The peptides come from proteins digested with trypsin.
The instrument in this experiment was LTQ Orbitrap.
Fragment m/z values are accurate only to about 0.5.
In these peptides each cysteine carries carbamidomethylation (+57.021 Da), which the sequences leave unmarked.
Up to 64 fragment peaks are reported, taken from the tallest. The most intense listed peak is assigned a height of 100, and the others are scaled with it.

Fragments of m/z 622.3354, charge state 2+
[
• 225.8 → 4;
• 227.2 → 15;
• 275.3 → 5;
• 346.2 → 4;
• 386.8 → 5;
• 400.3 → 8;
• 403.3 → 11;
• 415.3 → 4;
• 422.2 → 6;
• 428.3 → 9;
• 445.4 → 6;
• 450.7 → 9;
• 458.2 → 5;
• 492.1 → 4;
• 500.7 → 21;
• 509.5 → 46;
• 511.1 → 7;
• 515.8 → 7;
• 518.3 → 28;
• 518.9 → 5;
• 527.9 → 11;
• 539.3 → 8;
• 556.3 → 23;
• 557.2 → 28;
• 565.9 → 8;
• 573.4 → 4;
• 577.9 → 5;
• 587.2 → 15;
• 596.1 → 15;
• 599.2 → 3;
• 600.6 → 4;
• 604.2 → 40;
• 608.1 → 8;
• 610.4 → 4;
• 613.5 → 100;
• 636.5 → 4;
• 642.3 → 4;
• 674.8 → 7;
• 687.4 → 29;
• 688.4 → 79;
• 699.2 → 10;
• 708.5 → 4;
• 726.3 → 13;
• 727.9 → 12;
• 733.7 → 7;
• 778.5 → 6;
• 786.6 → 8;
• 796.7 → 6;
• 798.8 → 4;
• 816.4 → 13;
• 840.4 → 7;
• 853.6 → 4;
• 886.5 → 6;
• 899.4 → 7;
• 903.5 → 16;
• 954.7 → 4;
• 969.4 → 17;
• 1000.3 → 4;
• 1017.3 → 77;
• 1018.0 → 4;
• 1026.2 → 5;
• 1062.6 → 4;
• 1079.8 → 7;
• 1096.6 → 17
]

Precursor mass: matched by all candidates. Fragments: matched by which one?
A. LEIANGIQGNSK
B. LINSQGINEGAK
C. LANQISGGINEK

B, that is, LINSQGINEGAK.

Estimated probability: 0.99
Peak identities: [(227.2, "b2"), (275.3, "y3"), (400.3, "a4"), (428.3, "b4"), (509.5, "y10 2+"), (518.3, "y5"), (539.3, "b5-NH3"), (556.3, "b5"), (565.9, "y11 2+"), (613.5, "parent-H2O 2+"), (688.4, "y7"), (708.5, "b7-H2O"), (726.3, "b7"), (816.4, "y8"), (840.4, "b8"), (886.5, "y9-NH3"), (903.5, "y9"), (969.4, "b9"), (1017.3, "y10")]